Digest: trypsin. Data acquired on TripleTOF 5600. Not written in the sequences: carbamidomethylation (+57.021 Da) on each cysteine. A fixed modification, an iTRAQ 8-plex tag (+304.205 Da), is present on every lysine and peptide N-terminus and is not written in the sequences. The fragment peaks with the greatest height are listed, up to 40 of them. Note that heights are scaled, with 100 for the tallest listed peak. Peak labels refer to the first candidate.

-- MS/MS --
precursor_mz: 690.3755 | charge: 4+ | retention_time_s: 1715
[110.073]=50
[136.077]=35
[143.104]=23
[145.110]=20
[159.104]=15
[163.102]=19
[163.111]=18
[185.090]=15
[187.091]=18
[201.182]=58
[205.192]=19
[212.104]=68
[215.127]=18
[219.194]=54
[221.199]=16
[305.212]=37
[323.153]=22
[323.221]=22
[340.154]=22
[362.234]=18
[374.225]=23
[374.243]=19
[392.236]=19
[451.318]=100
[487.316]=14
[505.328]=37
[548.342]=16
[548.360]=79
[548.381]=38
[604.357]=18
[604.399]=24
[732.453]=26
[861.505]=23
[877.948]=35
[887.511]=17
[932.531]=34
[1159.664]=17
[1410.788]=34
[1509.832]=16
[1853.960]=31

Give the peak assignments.
451.318 (y1) | 548.381 (y2) | 887.511 (y5) | 505.328 (b2) | 604.399 (b3) | 732.453 (b4) | 861.505 (b5) | 932.531 (b6) | 1159.664 (b8) | 1410.788 (b10) | 487.316 (b2-H2O) | 877.948 (b13-H2O²⁺) | 1853.960 (b14-H2O) | 212.104 (PN internal) | 110.073 (immonium H) | 305.212 (cleaved tag)

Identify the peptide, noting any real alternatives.
SLVQEALNNHQFSVPNQPK, 0.99

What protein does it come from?
Patellin-3 (Ahy_A03g012295, A0A445DT01), residues 69 to 87.